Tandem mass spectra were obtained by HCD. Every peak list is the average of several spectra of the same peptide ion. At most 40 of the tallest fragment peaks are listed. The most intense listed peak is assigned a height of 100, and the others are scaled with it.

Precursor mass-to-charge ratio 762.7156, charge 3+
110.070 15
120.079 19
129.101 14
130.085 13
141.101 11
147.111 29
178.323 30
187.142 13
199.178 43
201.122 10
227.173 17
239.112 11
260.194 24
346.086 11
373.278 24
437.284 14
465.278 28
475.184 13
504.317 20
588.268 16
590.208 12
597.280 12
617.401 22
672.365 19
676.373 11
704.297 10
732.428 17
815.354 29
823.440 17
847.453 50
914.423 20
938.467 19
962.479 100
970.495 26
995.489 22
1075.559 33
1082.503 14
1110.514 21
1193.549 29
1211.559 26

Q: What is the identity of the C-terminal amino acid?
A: K, lysine.

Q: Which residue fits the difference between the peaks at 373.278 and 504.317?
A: The residue matching the gap of 131.039 is methionine (M), residue mass 131.040.

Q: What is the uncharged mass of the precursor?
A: Evaluating 3 × (m/z − 1.00728) gives 2285.125 Da.

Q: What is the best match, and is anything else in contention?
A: IITHPNFN(deam)GN(deam)TLDN(deam)DIMLIK (confident, 99%)

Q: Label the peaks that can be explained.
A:
y1	147.111
y2	260.194
y3	373.278
y3^2	187.142
y4	504.317
y5	617.401
y6	732.428
y7	847.453
y8	962.479
y9	1075.559
b2	227.173
b4	465.278
b6	676.373
b7	823.440
b8	938.467
b9	995.489
b10	1110.514
b11	1211.559
y1-H2O	129.101
y1-NH3	130.085
b11-H2O	1193.549
b11-H2O^2	597.280
a2	199.178
a4	437.284
a10	1082.503
int. TH	239.112
int. DN(deam)D	346.086
int. N(deam)DIM	475.184
H immonium	110.070
F immonium	120.079

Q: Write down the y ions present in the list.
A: y1, y2, y3, y4, y5, y6, y7, y8 and y9.

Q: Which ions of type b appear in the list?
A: b2, b4, b6, b7, b8, b9, b10 and b11.

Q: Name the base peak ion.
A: The signal at m/z 962.479 corresponds to y8, namely the last 8 residues (DNDIMLIK), charge 1+.

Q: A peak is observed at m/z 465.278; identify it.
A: Peak at m/z 465.278, assigned b4: the first 4 residues (IITH), charge 1+.